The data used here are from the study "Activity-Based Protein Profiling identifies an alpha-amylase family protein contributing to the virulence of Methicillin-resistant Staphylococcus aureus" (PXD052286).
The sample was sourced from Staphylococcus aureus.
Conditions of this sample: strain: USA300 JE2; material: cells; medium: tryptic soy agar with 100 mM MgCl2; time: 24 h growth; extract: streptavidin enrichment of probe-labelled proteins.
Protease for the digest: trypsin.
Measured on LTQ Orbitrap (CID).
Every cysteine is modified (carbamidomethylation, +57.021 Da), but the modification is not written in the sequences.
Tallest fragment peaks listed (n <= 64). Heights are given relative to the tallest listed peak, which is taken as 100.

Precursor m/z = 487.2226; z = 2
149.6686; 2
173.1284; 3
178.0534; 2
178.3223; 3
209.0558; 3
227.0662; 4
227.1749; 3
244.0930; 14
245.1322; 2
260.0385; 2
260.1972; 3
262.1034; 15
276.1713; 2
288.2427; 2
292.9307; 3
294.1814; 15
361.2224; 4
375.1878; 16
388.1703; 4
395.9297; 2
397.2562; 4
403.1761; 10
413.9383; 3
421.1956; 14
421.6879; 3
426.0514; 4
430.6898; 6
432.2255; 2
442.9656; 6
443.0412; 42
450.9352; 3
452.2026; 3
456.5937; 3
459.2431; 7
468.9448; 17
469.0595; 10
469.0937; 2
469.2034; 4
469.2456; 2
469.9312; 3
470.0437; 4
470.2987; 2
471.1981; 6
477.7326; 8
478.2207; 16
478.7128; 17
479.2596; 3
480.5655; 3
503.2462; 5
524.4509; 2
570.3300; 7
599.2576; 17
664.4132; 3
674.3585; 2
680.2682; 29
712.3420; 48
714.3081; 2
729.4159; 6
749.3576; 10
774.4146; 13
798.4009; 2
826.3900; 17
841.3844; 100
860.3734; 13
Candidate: DHAFQIEN (90%)
Modifications: none | Calculated mass: 972.4301 Da | Share of listed intensity explained: 46% | Cleavages seen: 4 of 7 | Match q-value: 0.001 | Protein: Type II NADH:quinone oxidoreductase (SAV0941, Q99VE0) | Location: 123-130 | Taxon: Staphylococcus aureus | Measured neutral mass: 972.431 Da
Peak identities: 262.1034 is y2, 375.1878 is y3, 503.2462 is y4, 471.1981 is b4, 599.2576 is b5, 712.3420 is b6, 841.3844 is b7, 421.1956 is b7(2+), 244.0930 is y2-H2O, 478.2207 is p-H2O(2+), 478.7128 is p-NH3(2+)